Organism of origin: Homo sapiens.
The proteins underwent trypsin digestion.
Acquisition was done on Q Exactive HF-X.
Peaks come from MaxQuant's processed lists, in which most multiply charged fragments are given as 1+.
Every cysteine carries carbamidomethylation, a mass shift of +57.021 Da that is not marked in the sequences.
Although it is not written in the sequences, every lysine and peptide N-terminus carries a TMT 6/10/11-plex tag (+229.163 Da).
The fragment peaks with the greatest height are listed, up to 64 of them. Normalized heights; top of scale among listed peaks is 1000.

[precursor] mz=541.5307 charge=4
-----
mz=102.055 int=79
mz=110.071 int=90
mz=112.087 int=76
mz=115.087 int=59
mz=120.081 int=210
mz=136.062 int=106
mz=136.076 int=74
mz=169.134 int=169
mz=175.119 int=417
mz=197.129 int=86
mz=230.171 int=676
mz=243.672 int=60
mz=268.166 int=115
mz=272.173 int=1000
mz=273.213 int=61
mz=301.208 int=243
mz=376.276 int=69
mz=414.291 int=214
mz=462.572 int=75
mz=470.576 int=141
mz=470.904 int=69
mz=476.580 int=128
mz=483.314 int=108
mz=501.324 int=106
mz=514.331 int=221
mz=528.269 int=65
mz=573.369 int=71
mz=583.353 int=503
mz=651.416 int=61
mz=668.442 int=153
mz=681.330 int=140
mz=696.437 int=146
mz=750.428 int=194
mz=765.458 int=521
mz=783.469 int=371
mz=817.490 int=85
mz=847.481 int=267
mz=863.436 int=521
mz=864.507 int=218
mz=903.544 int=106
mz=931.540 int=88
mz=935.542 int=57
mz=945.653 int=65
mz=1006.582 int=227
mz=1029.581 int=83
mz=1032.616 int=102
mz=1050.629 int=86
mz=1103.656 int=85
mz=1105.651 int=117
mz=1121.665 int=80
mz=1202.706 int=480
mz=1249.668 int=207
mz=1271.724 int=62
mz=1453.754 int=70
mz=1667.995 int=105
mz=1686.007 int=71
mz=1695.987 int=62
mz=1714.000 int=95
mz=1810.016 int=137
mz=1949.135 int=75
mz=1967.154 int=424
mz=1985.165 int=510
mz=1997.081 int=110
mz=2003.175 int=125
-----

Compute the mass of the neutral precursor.
Take the m/z, subtract 1.00728, multiply what remains by 4, and you get 2162.094 Da.

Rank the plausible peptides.
#1 QRS[Phospho]LS[Phospho]PVAAPPLREPR (near certain)

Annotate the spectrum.
immonium E 102.055, immonium R-NH3 112.087, y1 175.119, cleaved tag 230.171, int. PVA 268.166, y2 272.173, b2 514.331, b3-H3PO4 583.353, b3 681.330, b4-H3PO4 696.437, y6-NH3 750.428, y7-NH3 847.481, b5-H3PO4 863.436, y7 864.507, y8 935.542, y9 1006.582, y10 1105.651, y11 1202.706, y12-H3PO4 1271.724

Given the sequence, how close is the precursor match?
The theoretical value, m/z 541.5314, yields a relative error of -1.3 ppm.